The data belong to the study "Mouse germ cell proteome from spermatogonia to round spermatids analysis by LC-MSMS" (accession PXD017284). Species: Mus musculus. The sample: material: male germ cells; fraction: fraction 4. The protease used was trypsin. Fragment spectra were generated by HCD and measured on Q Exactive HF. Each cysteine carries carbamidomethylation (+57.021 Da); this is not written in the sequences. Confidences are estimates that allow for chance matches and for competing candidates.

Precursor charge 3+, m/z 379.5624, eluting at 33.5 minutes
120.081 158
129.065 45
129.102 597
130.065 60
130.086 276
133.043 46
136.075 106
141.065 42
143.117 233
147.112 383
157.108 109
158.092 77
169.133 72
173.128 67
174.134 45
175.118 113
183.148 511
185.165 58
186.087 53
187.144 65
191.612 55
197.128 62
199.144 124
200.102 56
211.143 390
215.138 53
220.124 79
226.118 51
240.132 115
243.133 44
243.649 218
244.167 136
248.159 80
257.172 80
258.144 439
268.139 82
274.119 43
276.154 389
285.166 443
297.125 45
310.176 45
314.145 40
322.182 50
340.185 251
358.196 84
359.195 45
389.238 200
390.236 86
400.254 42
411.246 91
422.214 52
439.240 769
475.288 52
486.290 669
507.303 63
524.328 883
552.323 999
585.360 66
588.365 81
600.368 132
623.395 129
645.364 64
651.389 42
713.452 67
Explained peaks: 147.11 (y1), 276.15 (y2), 389.24 (y3), 486.29 (y4), 243.65 (y4^2), 585.36 (y5), 285.17 (b2), 191.61 (b3^2), 439.24 (b4), 220.12 (b4^2), 552.32 (b5), 651.39 (b6), 129.10 (y1-18), 130.09 (y1-17), 258.14 (y2-18), 268.14 (b2-17), 422.21 (b4-17), 257.17 (a2), 411.25 (a4), 524.33 (a5), 623.40 (a6), 169.13 (int VP-28), 183.15 (int PL-28), 197.13 (int VP), 211.14 (int PL), 215.14 (int LE-28), 226.12 (int QP), 243.13 (int LE), 340.19 (int PLE)
Candidate sequences: {"RQPGLVPLEK": "confident"}
Mods: none | Chemical formula: C51H89N15O14 | Theoretical neutral mass: 1135.6713 Da | Share of listed intensity explained: 75% | Bond coverage: 8 of 9 | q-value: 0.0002 | Protein: Nuclear pore complex protein Nup98-Nup96 (Nup98, Q6PFD9) | Precursor neutral mass: 1135.665 Da | Stretches of unproven order: R1-Q2